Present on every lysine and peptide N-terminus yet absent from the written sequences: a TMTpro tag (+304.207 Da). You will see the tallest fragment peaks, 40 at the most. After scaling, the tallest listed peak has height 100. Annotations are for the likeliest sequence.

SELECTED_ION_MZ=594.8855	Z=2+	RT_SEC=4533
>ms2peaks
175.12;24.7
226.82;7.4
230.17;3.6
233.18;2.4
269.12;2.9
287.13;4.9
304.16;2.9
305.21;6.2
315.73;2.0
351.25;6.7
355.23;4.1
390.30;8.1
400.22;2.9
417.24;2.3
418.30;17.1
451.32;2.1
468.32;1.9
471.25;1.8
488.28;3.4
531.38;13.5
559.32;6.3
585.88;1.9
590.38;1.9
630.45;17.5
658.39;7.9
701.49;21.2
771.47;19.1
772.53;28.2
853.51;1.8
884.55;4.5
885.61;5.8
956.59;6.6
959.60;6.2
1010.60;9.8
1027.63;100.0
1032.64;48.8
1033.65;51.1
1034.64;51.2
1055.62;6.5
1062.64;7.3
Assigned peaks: 772.53: b5; 175.12: y1; 701.49: b4; 771.47: y7; 630.45: b3; 418.30: b1; 531.38: b2; 390.30: a1; 658.39: y6; 559.32: y5; 305.21: whole tag; 885.61: b6; 287.13: y2-NH3; 355.23: int(LVAA); 488.28: y4; 400.22: y3-NH3; 304.16: y2; 417.24: y3; 585.88: prec-H2O²⁺; 471.25: y4-NH3
Ranking:
1. ILVAAIER - 99%
Modifications: only the fixed ones
Molecular formula: C48[13C]7H98N12[15N]2O14
Share of listed intensity explained: 38%
Cleavages seen: 7 of 7
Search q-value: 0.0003
Protein match: Branched-chain amino acid ABC transporter, amino acid-binding protein (Bd3385, Q6MHZ9)
Organism: Bdellovibrio bacteriovorus
Neutral mass: 1187.756 Da
Order taken from the database: none

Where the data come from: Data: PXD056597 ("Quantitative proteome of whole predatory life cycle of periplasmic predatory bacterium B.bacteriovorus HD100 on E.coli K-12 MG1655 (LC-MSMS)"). This one is from Bdellovibrio bacteriovorus HD100. Cell pellets boiled in SDS/DTT, SP3 cleanup, trypsin digestion, TMTpro 18-plex labelling with pooled reference, high-pH reversed-phase prefractionation into 9 pools, nano-LC C18 DDA on Orbitrap with HCD. The sample: strain: HD100 and K-12 MG1655; material: cell pellet; genotype: wild type; medium: Ca/HEPES buffer. The digestion used trypsin. What were the spectra measured on? Orbitrap Fusion Lumos.